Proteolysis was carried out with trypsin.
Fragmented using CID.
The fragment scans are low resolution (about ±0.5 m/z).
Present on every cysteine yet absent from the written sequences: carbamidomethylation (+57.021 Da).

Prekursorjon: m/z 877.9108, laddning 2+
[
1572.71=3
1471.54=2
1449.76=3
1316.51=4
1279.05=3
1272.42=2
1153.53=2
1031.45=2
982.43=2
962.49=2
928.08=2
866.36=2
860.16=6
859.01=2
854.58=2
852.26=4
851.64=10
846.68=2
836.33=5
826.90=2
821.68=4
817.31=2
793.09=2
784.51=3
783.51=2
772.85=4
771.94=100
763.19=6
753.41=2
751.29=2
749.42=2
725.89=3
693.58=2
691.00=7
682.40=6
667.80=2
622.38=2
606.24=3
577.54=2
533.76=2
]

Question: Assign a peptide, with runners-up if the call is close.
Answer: LVPEYSSLDEDSICK
ID confidence: 0.99

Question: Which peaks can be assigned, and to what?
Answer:
* 751.29 = y6
* 866.36 = y7
* 577.54 = y10²⁺
* 1316.51 = y11
* 771.94 = y13²⁺
* 821.68 = y14²⁺
* 962.49 = y8-NH3